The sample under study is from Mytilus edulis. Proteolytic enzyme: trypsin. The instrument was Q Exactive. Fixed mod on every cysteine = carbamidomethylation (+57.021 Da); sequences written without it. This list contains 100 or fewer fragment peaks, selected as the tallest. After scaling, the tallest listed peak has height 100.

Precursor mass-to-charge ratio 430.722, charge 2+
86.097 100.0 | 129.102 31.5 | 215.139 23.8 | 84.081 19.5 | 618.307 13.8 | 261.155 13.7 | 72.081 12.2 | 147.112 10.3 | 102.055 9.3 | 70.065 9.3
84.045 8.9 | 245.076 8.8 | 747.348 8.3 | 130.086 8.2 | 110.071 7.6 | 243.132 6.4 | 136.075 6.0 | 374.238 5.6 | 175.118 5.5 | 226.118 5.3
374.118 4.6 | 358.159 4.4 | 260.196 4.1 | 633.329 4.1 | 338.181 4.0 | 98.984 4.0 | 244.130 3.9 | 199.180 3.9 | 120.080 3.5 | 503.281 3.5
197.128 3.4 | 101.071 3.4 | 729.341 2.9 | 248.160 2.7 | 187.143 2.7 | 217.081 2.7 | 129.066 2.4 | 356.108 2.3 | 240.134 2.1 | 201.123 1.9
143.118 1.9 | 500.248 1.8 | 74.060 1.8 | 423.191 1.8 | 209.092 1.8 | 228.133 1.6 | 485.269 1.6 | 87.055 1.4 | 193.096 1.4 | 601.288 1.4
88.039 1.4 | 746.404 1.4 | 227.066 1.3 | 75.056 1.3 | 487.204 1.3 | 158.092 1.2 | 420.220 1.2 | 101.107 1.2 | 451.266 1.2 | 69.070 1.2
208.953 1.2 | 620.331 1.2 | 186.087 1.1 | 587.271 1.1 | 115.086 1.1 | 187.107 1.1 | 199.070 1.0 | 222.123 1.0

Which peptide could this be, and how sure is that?
LEDELNK - 99%

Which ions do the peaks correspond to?
imm. E-H2O 84.05
imm. K-NH3 84.08
imm. L/I 86.10
imm. N 87.06
imm. D 88.04
imm. K 101.11
imm. E 102.06
y(1)-H2O+ 129.10
y(1)-NH3+ 130.09
y(1)+ 147.11
a(2)+ 215.14
int. ED-CO 217.08
int. ED-H2O 227.07
int. LN 228.13
b(2)+ 243.13
y(2)-NH3+ 244.13
int. ED 245.08
y(2)+ 261.16
int. EDE-H2O 356.11
b(3)+ 358.16
int. EDE 374.12
y(3)+ 374.24
y(4)-H2O+ 485.27
b(4)+ 487.20
y(4)+ 503.28
y(5)+ 618.31
y(6)-H2O+ 729.34
y(6)+ 747.35